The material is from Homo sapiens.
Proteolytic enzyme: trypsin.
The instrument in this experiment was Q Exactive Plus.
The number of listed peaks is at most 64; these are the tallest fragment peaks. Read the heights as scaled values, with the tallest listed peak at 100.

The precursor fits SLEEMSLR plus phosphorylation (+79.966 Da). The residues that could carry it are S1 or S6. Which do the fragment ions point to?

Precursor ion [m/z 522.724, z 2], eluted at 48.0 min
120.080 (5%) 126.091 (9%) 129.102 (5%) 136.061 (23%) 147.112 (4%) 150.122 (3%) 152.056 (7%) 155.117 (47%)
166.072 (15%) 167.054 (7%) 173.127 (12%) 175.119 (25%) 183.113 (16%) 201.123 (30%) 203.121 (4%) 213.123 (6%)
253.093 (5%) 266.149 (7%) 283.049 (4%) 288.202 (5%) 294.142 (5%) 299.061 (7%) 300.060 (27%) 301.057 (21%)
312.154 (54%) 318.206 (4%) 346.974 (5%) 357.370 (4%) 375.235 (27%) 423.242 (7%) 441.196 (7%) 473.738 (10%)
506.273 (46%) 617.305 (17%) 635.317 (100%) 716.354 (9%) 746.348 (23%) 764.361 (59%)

The modification sits at S1, so the peptide is S(+79.97)LEEMSLR. S1, not S6, is consistent with y4 at 506.273, y5 at 635.317 and y6 at 764.361.

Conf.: 0.99
Peaks accounted for:
  635.317 y5
  764.361 y6
  312.154 b3-H3PO4
  506.273 y4
  201.123 internal-SL
  375.235 y3
  175.119 y1
  746.348 y6-H2O
  617.305 y5-H2O
  183.113 b2-H3PO4
  173.127 internal-SL-CO
  473.738 precursor-H3PO4²⁺
  441.196 b4-H3PO4
  288.202 y2
  253.093 a2